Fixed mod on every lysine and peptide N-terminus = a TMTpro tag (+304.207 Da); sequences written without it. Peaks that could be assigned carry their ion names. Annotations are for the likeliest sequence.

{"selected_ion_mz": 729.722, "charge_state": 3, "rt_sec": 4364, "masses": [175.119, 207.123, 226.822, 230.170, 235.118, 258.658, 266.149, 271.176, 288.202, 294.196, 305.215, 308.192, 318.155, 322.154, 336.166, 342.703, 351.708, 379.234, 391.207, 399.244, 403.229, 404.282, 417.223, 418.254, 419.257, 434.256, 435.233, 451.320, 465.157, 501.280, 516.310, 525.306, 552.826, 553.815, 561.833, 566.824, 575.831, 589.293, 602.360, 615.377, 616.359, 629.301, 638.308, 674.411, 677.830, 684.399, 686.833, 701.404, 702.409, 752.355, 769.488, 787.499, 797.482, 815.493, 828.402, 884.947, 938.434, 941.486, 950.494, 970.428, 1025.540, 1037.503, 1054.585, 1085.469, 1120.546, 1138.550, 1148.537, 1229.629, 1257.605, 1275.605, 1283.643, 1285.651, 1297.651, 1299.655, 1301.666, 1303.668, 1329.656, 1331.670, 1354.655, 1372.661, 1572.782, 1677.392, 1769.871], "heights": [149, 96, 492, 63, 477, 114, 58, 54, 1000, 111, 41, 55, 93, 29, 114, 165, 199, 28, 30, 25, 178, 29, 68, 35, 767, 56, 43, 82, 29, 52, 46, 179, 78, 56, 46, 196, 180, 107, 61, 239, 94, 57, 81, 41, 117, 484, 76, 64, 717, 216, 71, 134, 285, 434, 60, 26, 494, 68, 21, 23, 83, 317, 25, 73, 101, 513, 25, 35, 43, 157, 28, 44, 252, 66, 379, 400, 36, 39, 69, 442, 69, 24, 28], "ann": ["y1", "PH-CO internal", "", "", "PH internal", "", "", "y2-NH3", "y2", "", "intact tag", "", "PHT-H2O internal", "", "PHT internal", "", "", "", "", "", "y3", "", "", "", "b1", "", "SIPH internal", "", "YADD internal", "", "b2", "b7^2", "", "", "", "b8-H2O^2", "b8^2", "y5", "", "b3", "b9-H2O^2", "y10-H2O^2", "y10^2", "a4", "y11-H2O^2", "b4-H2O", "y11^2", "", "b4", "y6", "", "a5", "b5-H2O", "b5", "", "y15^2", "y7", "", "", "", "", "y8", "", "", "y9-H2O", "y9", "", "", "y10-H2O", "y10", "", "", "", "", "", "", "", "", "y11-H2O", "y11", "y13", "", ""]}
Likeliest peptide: NPVSIPHTVWYADDIR
Confidence: 0.99
Next best: none close
Mods: only the fixed ones
Chemical formula: C94[13C]7H152N24[15N]2O28
Cleavages seen: 14 of 15
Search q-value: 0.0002
Measured neutral mass: 2186.144 Da
Residues the ladder does not order: A12-D13

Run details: Proteins were digested with trypsin. These spectra were measured on Orbitrap Fusion Lumos.